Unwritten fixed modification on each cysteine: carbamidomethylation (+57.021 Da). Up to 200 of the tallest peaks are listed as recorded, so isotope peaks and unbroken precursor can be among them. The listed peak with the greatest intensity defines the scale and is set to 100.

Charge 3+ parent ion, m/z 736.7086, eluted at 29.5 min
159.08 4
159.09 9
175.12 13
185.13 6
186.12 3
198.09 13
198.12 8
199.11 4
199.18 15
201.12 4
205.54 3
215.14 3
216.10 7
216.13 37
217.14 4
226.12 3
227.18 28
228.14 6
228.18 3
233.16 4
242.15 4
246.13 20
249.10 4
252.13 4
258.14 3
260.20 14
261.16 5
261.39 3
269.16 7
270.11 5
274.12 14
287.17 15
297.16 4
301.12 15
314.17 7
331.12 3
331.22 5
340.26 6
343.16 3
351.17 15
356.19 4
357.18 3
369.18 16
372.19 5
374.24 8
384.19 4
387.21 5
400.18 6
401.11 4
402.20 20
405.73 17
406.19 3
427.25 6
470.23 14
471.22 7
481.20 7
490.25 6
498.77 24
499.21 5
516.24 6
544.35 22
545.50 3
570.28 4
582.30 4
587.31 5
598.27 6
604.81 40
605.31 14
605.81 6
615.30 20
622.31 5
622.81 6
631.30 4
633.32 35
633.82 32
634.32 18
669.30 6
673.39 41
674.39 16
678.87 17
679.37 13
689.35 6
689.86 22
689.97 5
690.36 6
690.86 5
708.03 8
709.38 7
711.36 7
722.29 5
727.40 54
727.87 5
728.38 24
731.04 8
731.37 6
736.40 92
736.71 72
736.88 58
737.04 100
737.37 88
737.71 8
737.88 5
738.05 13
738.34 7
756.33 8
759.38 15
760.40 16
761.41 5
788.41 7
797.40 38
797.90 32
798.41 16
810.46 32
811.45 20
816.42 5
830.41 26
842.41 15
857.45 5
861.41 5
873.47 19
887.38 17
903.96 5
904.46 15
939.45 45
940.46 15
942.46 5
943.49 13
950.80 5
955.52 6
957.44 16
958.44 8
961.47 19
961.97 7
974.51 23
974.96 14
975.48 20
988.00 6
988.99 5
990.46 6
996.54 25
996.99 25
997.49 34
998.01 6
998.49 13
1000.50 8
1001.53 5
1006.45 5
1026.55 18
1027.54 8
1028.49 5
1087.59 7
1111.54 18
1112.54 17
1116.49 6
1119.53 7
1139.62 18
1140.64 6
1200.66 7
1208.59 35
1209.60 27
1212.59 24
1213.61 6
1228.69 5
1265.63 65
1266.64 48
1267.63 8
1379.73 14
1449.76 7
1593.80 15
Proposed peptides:
  SKADNVGSALGPDWHEGLNLK (0.99)
PTMs: none | Formula: C96H150N28O32 | Explained intensity: 57% | From protein: Pyridine nucleotide-disulfide oxidoreductase domain-containing protein 1 (PYROXD1, Q8WU10) | Protein's organism: Homo sapiens
Identified fragments: 159.08 is int SA | 159.09 is immonium W | 185.13 is int AL | 198.09 is int GSA-H2O | 198.12 is b2-H2O | 199.11 is b2-NH3 | 216.10 is int GSA | 216.13 is b2 | 217.14 is b2 M+1 | 228.14 is int LN | 242.15 is int ALG | 260.20 is y2 | 269.16 is b3-H2O | 270.11 is int GPD | 287.17 is b3 | 301.12 is int ADN | 374.24 is y3 | 384.19 is b4-H2O | 400.18 is int ADNV | 402.20 is b4 | 405.73 is y7++ | 490.25 is y8-NH3++ | 498.77 is y8++ | 516.24 is b5 | 544.35 is y5 | 598.27 is b6-NH3 | 604.81 is y10++ | 605.31 is y10++ M+1 | 605.81 is y10++ M+2 | 615.30 is b6 | 633.32 is y11++ | 633.82 is y11++ M+1 | 634.32 is y11++ M+2 | 673.39 is y6 | 674.39 is y6 M+1 | 689.86 is y12++ | 690.36 is y12++ M+1 | 722.29 is int PDWHEG | 731.04 is p-NH3+++ | 731.37 is p-NH3+++ M+1 | 736.71 is p+++ | 737.04 is p+++ M+1 | 737.37 is p+++ M+2 | 737.71 is p+++ M+3 | 788.41 is y15-H2O++ | 797.40 is y15++ | 797.90 is y15++ M+1 | 798.41 is y15++ M+2 | 810.46 is y7 | 830.41 is b9 | 861.41 is b17++ | 903.96 is y17++ | 943.49 is b10 | 961.47 is y18++ | 961.97 is y18++ M+1 | 974.96 is b19++ | 988.00 is y19-H2O++ | 996.54 is y8 | 996.99 is y19++ | 997.49 is y19++ M+1 | 1000.50 is b11 | 1111.54 is y9 | 1112.54 is y9 M+1 | 1208.59 is y10 | 1209.60 is y10 M+1 | 1212.59 is b13 | 1265.63 is y11 | 1266.64 is y11 M+1 | 1267.63 is y11 M+2 | 1449.76 is y13 | 1593.80 is y15

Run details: The sample was taken from Homo sapiens. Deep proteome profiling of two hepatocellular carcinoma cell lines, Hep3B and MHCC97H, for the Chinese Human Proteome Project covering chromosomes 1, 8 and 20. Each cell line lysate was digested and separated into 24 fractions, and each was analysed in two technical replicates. For these spectra the fragmentation method was HCD.